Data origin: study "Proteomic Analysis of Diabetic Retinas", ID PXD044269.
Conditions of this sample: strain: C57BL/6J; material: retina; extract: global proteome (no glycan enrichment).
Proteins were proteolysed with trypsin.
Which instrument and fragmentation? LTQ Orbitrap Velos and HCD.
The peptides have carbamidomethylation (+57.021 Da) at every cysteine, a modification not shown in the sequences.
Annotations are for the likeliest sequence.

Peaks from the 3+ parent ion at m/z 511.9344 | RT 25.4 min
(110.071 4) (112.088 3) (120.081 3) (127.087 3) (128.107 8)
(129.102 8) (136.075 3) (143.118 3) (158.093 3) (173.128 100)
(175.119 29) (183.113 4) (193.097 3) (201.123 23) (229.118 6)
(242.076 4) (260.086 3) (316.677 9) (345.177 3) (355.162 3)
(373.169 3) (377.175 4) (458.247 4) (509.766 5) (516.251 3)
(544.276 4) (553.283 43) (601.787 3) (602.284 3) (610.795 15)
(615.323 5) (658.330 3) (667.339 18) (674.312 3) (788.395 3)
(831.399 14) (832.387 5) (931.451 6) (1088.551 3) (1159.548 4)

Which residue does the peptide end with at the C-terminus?
It is arginine (R).

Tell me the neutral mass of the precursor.
Using (m/z − 1.00728) × 3, the mass is 1532.781 Da.

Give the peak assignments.
y1-NH3 = 158.093 | a2 = 173.128 | y1 = 175.119 | b2-H2O = 183.113 | b2 = 201.123 | internal LD = 229.118 | internal DSG-H2O = 242.076 | internal DSG = 260.086 | y5++ = 316.677 | internal SGIS = 345.177 | internal LDSG = 373.169 | y3 = 377.175 | y9++ = 509.766 | y4-NH3 = 516.251 | y10-H2O++ = 544.276 | y10++ = 553.283 | y11-H2O++ = 601.787 | y11-NH3++ = 602.284 | y11++ = 610.795 | y5-NH3 = 615.323 | y12-H2O++ = 658.330 | y12++ = 667.339 | y7-NH3 = 831.399

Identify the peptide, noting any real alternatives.
TVLDSGISEVRSDR
Probability: 0.99
Other contenders: none close

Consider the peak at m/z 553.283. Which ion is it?
The signal at m/z 553.283 corresponds to y10++, namely the last 10 residues (SGISEVRSDR), charge 2+.

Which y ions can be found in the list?
y1, y3, y5, y9, y10, y11 and y12.

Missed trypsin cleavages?
1 skipped, after R11.